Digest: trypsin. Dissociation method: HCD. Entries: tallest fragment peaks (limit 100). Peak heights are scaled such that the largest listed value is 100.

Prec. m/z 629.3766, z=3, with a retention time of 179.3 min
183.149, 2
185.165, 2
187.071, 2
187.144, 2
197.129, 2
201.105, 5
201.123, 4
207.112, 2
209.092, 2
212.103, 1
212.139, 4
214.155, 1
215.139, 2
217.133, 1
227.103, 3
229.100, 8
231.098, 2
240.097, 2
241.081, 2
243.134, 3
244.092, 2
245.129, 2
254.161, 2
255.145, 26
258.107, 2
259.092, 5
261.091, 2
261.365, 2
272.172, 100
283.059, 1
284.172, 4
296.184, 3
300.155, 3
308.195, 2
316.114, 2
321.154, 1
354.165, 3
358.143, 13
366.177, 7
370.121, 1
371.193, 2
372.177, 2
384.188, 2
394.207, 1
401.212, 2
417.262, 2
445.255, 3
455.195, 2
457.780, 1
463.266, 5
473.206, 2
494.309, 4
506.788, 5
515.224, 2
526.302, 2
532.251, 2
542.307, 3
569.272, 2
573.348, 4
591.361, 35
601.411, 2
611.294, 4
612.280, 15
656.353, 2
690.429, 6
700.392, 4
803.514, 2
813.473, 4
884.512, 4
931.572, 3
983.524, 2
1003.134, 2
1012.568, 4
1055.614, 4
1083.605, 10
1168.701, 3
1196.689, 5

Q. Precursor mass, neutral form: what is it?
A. From (m/z − 1.00728) × 3 we get 1885.108 Da.

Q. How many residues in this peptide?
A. 17 residues long.

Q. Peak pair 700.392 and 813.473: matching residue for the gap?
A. The gap is 113.081, which matches leucine or isoleucine (L/I), residue mass 113.084.

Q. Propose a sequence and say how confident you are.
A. FRWPLLAAGALVPPLHK (99%)

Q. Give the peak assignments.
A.
284.172 y2
494.309 y4
591.361 y5
296.184 y5^2
690.429 y6
803.514 y7
931.572 y9
700.392 b5
813.473 b6
884.512 b7
1012.568 b9
506.788 b9^2
1083.605 b10
542.307 b10^2
1196.689 b11
457.780 y9-17^2
1055.614 a10
1168.701 a11
308.195 int(PPL)
445.255 int(PPLH)

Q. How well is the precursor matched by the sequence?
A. m/z calculated: 629.3770. Resulting error: -0.6 ppm.